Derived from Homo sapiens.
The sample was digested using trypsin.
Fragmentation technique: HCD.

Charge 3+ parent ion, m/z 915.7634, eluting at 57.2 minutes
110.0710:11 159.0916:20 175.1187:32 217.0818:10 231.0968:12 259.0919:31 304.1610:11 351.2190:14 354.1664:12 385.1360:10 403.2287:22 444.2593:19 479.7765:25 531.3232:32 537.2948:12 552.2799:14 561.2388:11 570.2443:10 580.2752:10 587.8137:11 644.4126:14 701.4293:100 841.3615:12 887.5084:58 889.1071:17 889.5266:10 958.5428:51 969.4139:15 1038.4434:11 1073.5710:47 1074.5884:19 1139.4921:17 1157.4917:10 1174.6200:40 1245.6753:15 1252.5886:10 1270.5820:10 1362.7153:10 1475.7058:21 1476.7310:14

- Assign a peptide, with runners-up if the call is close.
  EEIAHNM(+15.99)QSTLDDATDAWGIKVER [confident, 99%]

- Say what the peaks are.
  y1 = 175.1187, y2 = 304.1610, y3 = 403.2287, y4 = 531.3232, y5 = 644.4126, y6 = 701.4293, y6++ = 351.2190, y7 = 887.5084, y7++ = 444.2593, y8 = 958.5428, y8++ = 479.7765, y9 = 1073.5710, y9++ = 537.2948, y10 = 1174.6200, y10++ = 587.8137, y13 = 1475.7058, b2 = 259.0919, b5 = 580.2752, b7 = 841.3615, b8 = 969.4139, b10 = 1157.4917, b11 = 1270.5820, b3-H2O = 354.1664, b9-H2O = 1038.4434, b10-H2O = 1139.4921, b10-H2O++ = 570.2443, a2 = 231.0968, a5 = 552.2799, TD internal = 217.0818, immonium H = 110.0710, immonium W = 159.0916

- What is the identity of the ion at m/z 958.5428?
  The annotation at m/z 958.5428 is y8, which stands for the last 8 residues (AWGIKVER), charge 1+.